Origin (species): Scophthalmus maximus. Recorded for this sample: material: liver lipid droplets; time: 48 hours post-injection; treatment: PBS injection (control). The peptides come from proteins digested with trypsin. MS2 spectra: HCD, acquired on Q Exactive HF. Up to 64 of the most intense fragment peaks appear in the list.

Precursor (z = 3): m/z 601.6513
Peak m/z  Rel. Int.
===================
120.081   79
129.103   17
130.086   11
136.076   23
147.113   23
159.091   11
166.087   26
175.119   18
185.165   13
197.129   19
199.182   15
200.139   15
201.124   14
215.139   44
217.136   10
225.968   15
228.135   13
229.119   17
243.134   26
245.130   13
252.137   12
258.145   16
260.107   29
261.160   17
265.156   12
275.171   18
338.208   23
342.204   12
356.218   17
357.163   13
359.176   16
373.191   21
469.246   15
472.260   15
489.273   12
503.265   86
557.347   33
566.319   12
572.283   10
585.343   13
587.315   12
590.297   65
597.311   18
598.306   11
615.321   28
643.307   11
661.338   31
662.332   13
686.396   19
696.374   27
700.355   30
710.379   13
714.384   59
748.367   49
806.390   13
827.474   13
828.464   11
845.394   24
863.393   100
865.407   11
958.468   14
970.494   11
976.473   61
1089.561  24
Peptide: EILMQVLLDSASPMQK
How sure: secure
Could also be: none close
Molecular formula: C78H135N19O25S2 | Matched intensity: 68% | Bond coverage: 12 of 15 | Measured neutral mass: 1801.932 Da | Order taken from the database: E1-I2, M4-Q5, P13-M14
Marked peaks: y8 at 863.393 | y4 at 503.265 | y5 at 590.297 | y9 at 976.473 | b6 at 714.384 | y7 at 748.367 | a2 at 215.139 | y6 at 661.338 | int. MQ at 260.107 | b5 at 615.321 | b6-H2O at 696.374 | b2 at 243.134 | y10 at 1089.561 | y1 at 147.113 | b3-H2O at 338.208 | int. LMQ at 373.191 | a6 at 686.396 | b5-H2O at 597.311 | y2 at 275.171 | y1-H2O at 129.103 | b3 at 356.218 | int. LD at 229.119 | y2-NH3 at 258.145 | int. MQV at 359.176 | int. QV-CO at 200.139 | b4-H2O at 469.246 | int. LMQV at 472.260 | int. LD-CO at 201.124 | y9-H2O at 958.468 | int. PMQ at 357.163 | b7 at 827.474 | int. QV at 228.135 | int. LM at 245.130 | int. LLD at 342.204 | y4++ at 252.137 | y1-NH3 at 130.086 | y5-H2O at 572.283 | int. LM-CO at 217.136